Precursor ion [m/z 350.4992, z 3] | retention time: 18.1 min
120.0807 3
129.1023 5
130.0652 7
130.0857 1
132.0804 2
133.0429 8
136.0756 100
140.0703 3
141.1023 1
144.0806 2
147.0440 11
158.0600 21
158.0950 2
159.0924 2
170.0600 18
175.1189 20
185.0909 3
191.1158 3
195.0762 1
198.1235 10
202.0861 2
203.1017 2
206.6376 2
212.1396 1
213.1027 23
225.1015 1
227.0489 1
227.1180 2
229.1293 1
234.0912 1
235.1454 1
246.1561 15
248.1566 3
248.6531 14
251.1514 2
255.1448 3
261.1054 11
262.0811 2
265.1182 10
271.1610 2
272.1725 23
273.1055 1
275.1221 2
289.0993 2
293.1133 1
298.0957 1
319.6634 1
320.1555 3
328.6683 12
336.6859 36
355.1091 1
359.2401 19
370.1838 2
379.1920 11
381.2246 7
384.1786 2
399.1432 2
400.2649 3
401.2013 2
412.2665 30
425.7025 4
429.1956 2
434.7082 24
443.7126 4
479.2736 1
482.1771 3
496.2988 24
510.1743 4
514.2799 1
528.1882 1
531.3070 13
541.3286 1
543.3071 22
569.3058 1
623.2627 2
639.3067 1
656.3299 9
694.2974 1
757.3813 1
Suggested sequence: YETC[+57.0215]HLAR
How sure: 99%
Modified residues: carbamidomethylation on C4
Chemical formula: C44H68N14O14S
Precursor error: -0.2 ppm
Explained intensity: 48%
Measured neutral mass: 1048.476 Da
Fragment assignments: 133.0429 [Imm-C(cam)], 136.0756 [Imm-Y], 158.0950 [y1-NH3], 175.1189 [y1], 229.1293 [y2-NH3], 246.1561 [y2], 248.6531 [y4++], 251.1514 [internal HL], 265.1182 [a2], 293.1133 [b2], 298.0957 [internal C[+57.0215]H], 320.1555 [y5-NH3++], 328.6683 [y5++], 359.2401 [y3], 370.1838 [y6-H2O++], 379.1920 [y6++], 399.1432 [internal TC[+57.0215]H], 434.7082 [y7-H2O++], 443.7126 [y7++], 479.2736 [y4-NH3], 496.2988 [y4], 528.1882 [internal ETC[+57.0215]H], 639.3067 [y5-NH3], 656.3299 [y5], 757.3813 [y6]

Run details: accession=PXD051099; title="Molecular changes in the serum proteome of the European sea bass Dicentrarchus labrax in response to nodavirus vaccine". The sample was taken from Dicentrarchus labrax. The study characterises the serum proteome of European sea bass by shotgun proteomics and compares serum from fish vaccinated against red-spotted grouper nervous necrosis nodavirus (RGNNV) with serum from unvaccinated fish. Conditions of this sample: material: blood serum. Cleaved with trypsin. Instrument = Orbitrap Exploris 480.